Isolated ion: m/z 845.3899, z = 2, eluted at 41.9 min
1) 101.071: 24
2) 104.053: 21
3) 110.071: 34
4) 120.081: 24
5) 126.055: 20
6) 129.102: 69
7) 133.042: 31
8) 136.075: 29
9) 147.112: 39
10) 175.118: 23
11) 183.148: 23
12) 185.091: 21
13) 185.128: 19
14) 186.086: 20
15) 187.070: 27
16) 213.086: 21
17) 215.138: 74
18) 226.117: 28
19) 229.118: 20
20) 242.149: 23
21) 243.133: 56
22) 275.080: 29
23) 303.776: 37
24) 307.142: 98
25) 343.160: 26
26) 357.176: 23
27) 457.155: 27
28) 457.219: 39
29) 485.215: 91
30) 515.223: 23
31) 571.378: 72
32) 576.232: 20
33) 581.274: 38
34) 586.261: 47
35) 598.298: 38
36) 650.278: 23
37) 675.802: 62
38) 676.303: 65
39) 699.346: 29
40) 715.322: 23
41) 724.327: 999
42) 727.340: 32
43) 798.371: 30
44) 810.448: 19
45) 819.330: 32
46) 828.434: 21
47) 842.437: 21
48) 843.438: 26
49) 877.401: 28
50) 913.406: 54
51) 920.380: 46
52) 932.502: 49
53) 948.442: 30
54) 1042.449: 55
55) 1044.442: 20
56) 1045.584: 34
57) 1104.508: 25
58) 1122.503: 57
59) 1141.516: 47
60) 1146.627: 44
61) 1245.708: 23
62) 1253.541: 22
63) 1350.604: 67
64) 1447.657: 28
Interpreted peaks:
147.112	y1 +K
307.142	y2 +C[Carbamidomethyl]
650.278	y5 +DEV
877.401	y8 +GVA
948.442	y9 +A
1122.503	y11 +SS
1253.541	y12 +M
1350.604	y13 +P
675.802	y13^2
1447.657	y14 +P
724.327	y14^2
243.133	b2 +LE
129.102	y1-H2O
715.322	y14-H2O^2
215.138	a2
187.070	internal AD
229.118	internal EV
343.160	internal GVAD
104.053	M immonium
133.042	C(cam) immonium
676.303	y13^2 isotope
Top hit: LEPPMSSAGVADEVC[Carbamidomethyl]K (prob. 0.99)
Precursor mass error: -5.7 ppm
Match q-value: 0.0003
Source protein: 2,3-bisphosphoglycerate-independent phosphoglycerate mutase (LOC116302246, A0A6P8IKM3)
Measured neutral mass: 1688.765 Da
Specificity: one end was not made by the enzyme

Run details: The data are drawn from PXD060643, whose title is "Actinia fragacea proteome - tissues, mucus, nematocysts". organism=Actinia fragacea. The sample: extract: SDT buffer protein extract, trypsin digest. Digestion of the proteins employed trypsin. Fragment spectra were generated by HCD and measured on Q Exactive HF.